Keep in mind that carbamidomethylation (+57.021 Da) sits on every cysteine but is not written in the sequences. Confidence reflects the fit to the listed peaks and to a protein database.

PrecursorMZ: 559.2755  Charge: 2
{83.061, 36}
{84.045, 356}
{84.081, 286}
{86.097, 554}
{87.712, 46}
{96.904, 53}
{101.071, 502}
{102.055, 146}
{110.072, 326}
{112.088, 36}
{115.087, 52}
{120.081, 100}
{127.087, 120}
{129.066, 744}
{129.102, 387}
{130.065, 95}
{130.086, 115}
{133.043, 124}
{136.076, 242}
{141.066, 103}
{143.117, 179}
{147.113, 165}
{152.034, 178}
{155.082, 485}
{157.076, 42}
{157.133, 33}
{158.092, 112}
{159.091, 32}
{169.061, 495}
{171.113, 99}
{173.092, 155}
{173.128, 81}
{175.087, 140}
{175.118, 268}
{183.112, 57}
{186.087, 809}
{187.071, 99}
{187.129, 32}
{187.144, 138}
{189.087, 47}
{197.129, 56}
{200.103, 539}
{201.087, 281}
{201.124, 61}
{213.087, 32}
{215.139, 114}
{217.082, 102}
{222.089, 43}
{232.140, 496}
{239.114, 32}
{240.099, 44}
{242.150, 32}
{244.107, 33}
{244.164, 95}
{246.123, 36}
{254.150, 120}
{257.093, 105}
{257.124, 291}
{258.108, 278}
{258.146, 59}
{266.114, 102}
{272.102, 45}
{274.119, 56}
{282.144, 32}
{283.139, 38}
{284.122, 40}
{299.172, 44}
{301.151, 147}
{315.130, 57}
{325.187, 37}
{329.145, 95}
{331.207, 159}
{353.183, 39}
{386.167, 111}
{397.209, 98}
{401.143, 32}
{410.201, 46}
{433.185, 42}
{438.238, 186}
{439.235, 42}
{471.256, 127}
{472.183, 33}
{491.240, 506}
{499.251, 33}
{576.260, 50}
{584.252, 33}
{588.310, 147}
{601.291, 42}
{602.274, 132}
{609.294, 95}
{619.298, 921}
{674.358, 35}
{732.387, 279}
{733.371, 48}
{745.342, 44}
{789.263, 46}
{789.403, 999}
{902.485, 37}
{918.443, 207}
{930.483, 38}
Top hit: AGAEGIQCVGR (99%)
Mods: only the fixed ones | Elemental formula: C44H76N16O16S | Calculated mass: 1116.5346 Da | Mass error: +1.7 ppm | Explained intensity: 58% | Bonds covered: 9 of 10 | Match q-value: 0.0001 | Measured neutral mass: 1116.536 Da
Peak assignments: 84.05: immonium E-H2O | 86.10: immonium L/I | 101.07: a2 | 102.06: immonium E | 112.09: immonium R-NH3 | 129.07: b2 | 133.04: immonium C(cam) | 143.12: int(GI-CO) | 158.09: y1-NH3 | 169.06: int(EG-H2O) | 171.11: int(GI) | 173.09: int(AE-CO) | 175.12: y1 | 187.07: int(EG) | 200.10: b3 | 201.09: int(AE) | 232.14: y2 | 240.10: int(GAE-H2O) | 242.15: int(IQ) | 258.11: int(GAE) | 299.17: int(GIQ) | 301.15: a4 | 315.13: int(GAEG) | 329.15: b4 | 331.21: y3 | 386.17: b5 | 471.26: a6 | 491.24: y4 | 499.25: b6 | 602.27: y5-NH3 | 609.29: b7-H2O | 619.30: y5 | 732.39: y6 | 789.40: y7 | 918.44: y8

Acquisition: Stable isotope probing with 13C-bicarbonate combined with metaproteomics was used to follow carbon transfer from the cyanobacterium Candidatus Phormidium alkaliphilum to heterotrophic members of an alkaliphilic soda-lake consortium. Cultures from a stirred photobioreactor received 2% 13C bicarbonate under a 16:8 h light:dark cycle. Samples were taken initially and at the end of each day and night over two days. Cell pellets lysed in SDT buffer with bead beating and heating; FASP tryptic digestion; nanoLC on 50 cm PepMap C18 column, 260 min gradient, Q Exactive Plus Orbitrap; 13C/12C of peptides by Calis-p. The digest was prepared with trypsin. Spectra were acquired by HCD fragmentation.